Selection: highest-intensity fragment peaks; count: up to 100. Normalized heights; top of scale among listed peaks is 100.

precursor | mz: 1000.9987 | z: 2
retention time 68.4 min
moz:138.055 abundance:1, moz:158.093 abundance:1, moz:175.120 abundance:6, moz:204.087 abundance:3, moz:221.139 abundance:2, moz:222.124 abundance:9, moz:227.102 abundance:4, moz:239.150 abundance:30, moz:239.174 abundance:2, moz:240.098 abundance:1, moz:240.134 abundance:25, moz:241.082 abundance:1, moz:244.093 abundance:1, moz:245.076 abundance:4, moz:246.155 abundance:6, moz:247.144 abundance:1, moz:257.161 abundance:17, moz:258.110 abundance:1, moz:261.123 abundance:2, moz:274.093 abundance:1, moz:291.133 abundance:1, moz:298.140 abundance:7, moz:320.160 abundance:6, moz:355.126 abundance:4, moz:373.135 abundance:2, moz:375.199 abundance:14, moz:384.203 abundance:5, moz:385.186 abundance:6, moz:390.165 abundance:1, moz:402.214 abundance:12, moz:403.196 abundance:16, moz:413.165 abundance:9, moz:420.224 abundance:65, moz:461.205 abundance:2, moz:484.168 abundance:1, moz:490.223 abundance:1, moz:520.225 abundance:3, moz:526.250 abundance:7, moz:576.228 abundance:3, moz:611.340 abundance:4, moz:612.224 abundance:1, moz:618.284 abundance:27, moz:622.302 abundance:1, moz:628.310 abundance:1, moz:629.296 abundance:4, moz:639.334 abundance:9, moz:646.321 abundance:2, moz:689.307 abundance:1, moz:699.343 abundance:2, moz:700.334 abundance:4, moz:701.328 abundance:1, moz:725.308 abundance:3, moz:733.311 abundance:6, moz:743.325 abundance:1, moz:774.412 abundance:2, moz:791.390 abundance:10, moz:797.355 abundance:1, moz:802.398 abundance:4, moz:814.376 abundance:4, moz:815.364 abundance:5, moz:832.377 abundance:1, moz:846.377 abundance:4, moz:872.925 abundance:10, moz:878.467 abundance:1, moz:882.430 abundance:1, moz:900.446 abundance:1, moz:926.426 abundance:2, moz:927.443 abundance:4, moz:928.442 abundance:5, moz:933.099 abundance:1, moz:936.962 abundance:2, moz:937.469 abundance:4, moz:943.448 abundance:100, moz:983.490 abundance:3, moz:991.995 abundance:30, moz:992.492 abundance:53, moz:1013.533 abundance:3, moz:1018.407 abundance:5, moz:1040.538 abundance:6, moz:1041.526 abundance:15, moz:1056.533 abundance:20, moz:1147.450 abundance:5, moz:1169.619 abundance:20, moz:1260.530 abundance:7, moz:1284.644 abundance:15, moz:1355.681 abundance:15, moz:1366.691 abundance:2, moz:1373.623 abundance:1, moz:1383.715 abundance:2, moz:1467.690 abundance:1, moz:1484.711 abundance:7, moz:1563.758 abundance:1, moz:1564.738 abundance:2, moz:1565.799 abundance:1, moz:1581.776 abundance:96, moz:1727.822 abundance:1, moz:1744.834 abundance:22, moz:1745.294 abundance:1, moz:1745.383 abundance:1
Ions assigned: 175.120 = y1 +R, 246.155 = y2 +A, 375.199 = y3 +E, 490.223 = y4 +D, 618.284 = y5 +Q, 733.311 = y6 +D, 943.448 = y8 +PL, 1056.533 = y9 +L, 1169.619 = y10 +L, 1284.644 = y11 +D, 1355.681 = y12 +A, 1484.711 = y13 +E, 1581.776 = y14 +P, 791.390 = y14^2, 1744.834 = y15 +Y, 872.925 = y15^2, 257.161 = b2 +QK, 420.224 = b3 +Y, 646.321 = b5 +PE, 832.377 = b7 +AD, 1383.715 = b12, 158.093 = y1-NH3, 926.426 = y8-NH3, 1467.690 = y13-NH3, 1563.758 = y14-H2O, 1564.738 = y14-NH3, 1727.822 = y15-NH3, 239.150 = b2-H2O, 240.134 = b2-NH3, 402.214 = b3-H2O, 403.196 = b3-NH3, 628.310 = b5-H2O, 629.296 = b5-NH3, 699.343 = b6-H2O, 700.334 = b6-NH3, 814.376 = b7-H2O, 815.364 = b7-NH3, 928.442 = b8-NH3, 1040.538 = b9-H2O, 1041.526 = b9-NH3, 1366.691 = b12-NH3, 991.995 = precursor-H2O^2, 992.492 = precursor-NH3^2, 227.102 = PE internal, 244.093 = DQ internal, 245.076 = DE internal, 261.123 = YP internal, 298.140 = PEA internal, 355.126 = QDE-H2O internal, 373.135 = QDE internal, 390.165 = YPE internal, 413.165 = PEAD internal, 461.205 = YPEA internal, 526.250 = PEADL internal, 639.334 = PEADLL internal
Match: QKYPEADLLPLDQDEAR
Assignment confidence: confident, 99%
Modifications: none | Calculated mass: 1999.9851 Da | Precursor error: -1.1 ppm | Intensity explained: 86% | Bond coverage: 14 of 16 | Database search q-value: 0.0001 | Taxon: Giardia intestinalis | Measured neutral mass: 1999.983 Da

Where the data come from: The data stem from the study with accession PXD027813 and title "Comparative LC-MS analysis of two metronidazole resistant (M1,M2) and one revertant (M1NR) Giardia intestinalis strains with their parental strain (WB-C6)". Biological source: Giardia lamblia ATCC 50803. Experimental condition: material: trophozoite cells; medium: TYI-S-33; strain: WB-C6; genotype: parental, metronidazole sensitive. enzyme=trypsin. The spectra come from Q Exactive Plus, and fragmentation was by HCD.